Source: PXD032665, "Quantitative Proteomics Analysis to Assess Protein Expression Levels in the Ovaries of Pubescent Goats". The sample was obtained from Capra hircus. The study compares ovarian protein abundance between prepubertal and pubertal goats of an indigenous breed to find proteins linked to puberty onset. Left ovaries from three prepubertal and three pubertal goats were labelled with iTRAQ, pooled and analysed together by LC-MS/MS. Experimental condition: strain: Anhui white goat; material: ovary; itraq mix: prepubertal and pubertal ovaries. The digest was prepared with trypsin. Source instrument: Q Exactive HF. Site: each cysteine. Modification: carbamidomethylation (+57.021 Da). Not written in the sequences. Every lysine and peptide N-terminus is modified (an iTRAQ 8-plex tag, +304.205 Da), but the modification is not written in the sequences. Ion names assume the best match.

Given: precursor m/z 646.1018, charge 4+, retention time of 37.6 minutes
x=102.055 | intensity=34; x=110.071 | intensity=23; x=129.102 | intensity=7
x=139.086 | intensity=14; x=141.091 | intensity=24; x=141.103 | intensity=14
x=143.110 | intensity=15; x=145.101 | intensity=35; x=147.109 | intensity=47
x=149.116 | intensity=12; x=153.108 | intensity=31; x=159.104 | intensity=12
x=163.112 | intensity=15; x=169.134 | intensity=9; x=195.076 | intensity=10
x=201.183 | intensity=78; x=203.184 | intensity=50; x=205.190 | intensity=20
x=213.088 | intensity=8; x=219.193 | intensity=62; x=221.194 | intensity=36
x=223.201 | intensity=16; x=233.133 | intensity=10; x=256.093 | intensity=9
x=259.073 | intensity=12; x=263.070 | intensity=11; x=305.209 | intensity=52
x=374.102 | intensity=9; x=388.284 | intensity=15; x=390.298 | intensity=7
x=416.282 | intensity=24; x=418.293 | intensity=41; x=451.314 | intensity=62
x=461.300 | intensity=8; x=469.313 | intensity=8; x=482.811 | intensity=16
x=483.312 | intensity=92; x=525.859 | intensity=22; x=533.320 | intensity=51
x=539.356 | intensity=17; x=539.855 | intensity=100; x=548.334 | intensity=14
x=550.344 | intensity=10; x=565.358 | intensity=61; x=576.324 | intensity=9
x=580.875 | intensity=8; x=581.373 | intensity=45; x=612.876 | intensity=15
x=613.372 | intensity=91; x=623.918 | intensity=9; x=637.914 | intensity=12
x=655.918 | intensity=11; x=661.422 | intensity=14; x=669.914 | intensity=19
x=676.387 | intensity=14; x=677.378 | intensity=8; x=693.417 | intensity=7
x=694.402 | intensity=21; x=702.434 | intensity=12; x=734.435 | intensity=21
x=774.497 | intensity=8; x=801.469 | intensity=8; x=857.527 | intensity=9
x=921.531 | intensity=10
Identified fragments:
  451.314 y1
  565.358 y2
  694.402 y3
  418.293 b1
  533.320 b2
  483.312 b3^2
  539.855 b4^2
  613.372 b5^2
  669.914 b6^2
  734.435 b7^2
  548.334 y2-NH3
  676.387 y3-H2O
  677.378 y3-NH3
  390.298 a1
  102.055 imm E
  305.209 cleaved tag
Plausible peptides:
- IDKLM[Oxidation]IEM[Oxidation]DGTENK (0.99)
Precursor error: -4.9 ppm
Cleavages seen: 10 of 13
Neutral mass: 2580.378 Da
Order not shown by the fragments: M8-T11